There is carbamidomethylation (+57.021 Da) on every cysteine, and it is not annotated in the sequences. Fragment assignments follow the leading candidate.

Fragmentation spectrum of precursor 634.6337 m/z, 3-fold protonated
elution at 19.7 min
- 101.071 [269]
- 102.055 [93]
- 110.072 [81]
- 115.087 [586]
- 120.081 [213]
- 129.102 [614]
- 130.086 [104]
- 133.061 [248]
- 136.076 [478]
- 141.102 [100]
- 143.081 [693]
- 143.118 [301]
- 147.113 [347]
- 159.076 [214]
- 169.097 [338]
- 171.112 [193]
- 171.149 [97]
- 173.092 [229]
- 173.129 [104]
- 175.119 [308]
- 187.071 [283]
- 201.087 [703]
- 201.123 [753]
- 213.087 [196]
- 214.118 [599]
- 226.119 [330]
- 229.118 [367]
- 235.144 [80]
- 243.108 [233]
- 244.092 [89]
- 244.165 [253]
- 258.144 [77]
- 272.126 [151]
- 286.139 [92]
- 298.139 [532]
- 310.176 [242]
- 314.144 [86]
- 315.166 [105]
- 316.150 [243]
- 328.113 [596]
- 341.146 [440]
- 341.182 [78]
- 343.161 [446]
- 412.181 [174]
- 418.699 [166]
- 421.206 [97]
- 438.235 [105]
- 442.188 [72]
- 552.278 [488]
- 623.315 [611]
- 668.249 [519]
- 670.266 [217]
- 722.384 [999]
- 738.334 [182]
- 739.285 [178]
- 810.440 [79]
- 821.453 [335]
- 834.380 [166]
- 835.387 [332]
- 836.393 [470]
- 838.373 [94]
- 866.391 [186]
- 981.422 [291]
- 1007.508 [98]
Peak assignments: [(722.384, "y6"), (143.081, "b2"), (129.102, "y1-H2O"), (623.315, "y5"), (214.118, "b3"), (328.113, "internal-PDD"), (115.087, "a2"), (298.139, "internal-AEP"), (668.249, "internal-PDDPQD"), (552.278, "y4"), (136.076, "imm. Y"), (343.161, "b4"), (341.146, "internal-DPQ"), (147.113, "y1"), (821.453, "y7"), (101.071, "imm. Q"), (310.176, "y2"), (670.266, "b7"), (412.181, "internal-PQDA"), (272.126, "internal-AAE"), (438.235, "y3"), (315.166, "a4"), (130.086, "y1-NH3"), (1007.508, "y9"), (421.206, "y3-NH3"), (102.055, "imm. E"), (286.139, "internal-DAV"), (314.144, "internal-ANQ")]
Top hit: AAAEPDDPQDAVVANQYK
Estimated confidence: 99%
Precursor mass error: -0.5 ppm
Share of listed intensity explained: 55%
Bonds covered: 12 of 17
Protein match: Ubiquitin-conjugating enzyme E2 K (UBE2K, P61086)
Protein positions: 118-135
Protein's organism: Homo sapiens
Order taken from the database: P5-D7, P8-Q9, D10-A11

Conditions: The sample was obtained from Homo sapiens. The sample: run type: fraction series; material: post-mortem brain tissue; clinical group: dementia; fraction: ERLIC fraction 15. Fragmentation was carried out by HCD.